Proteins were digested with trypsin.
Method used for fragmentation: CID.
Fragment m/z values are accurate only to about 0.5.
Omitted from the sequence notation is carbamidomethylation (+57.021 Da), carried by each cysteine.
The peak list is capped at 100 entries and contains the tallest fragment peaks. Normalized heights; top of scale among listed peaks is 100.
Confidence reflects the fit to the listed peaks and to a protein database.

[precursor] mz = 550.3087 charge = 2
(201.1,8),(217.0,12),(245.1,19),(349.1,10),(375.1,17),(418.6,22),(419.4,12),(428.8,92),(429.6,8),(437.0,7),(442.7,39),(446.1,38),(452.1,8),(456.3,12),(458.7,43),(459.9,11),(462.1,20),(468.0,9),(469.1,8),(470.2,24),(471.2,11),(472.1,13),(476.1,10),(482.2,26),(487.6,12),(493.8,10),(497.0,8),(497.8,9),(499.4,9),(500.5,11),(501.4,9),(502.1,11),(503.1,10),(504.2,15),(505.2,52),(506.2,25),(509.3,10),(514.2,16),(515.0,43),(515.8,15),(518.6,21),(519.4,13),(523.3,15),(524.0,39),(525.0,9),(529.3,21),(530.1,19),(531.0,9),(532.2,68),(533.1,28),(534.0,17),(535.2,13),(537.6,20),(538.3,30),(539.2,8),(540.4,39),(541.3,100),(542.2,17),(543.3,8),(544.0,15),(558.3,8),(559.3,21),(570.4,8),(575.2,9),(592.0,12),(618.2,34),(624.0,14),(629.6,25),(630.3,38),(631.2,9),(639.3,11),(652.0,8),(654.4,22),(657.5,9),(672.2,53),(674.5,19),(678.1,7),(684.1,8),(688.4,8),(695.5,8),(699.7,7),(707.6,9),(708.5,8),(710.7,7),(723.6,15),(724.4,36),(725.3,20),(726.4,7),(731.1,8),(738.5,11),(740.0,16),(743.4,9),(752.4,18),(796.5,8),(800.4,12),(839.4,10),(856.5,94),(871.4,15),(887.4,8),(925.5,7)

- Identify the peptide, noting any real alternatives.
  - DLAGLALAAER: 99%

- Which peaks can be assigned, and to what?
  {"y3": 375.1, "y4": 446.1, "y5": 559.3, "y6": 630.3, "y7": 743.4, "y8": 800.4, "y9": 871.4, "b5": 470.2, "b7": 654.4, "b9": 796.5, "b10": 925.5, "b6-H2O": 523.3, "a2": 201.1, "y6 M+1": 631.2}